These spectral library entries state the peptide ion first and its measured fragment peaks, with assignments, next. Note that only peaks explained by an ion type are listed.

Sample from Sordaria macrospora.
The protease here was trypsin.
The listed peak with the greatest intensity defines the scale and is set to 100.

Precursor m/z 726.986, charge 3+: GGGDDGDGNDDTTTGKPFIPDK
172.07	15	b3+
173.06	9	internal GD
186.12	6	internal GK
213.09	5	internal PD
230.08	9	internal ND
231.06	5	internal DD
262.14	10	y2+
287.10	15	b4+
288.08	9	internal GDD
341.18	8	y3-H2O+
345.10	6	internal NDD
359.19	100	y3+
384.11	7	b5-H2O+
402.13	10	b5+
441.13	5	b6-H2O+
472.27	6	y4+
556.16	5	b7-H2O+
716.40	38	y6+
803.39	6	y15++
901.51	8	y8+
1002.56	12	y9+
1103.61	8	y10+
Certainty: secure

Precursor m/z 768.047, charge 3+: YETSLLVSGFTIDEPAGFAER
175.12	6	y1+
229.12	2	internal ID
245.08	3	internal DE
265.12	9	a2+
284.16	3	internal TSL-H2O
293.11	11	b2+
302.17	2	internal TSL
304.16	2	y2+
314.21	3	internal SLL
330.17	4	internal TID
376.15	3	b3-H2O+
393.18	3	internal SGFT
394.16	4	b3+
415.26	2	internal TSLL
522.27	3	y4+
576.26	4	b5-H2O+
579.29	17	y5+
594.28	4	b5+
650.33	14	y6+
689.35	5	b6-H2O+
707.36	6	b6+
730.36	4	y7-NH3+
747.38	100	y7+
788.42	3	b7-H2O+
806.43	3	b7+
858.41	6	y8-H2O+
876.42	27	y8+
973.43	4	y9-H2O+
991.45	58	y9+
1104.53	14	y10+
1205.58	12	y11+
1496.70	3	y14+
Certainty: secure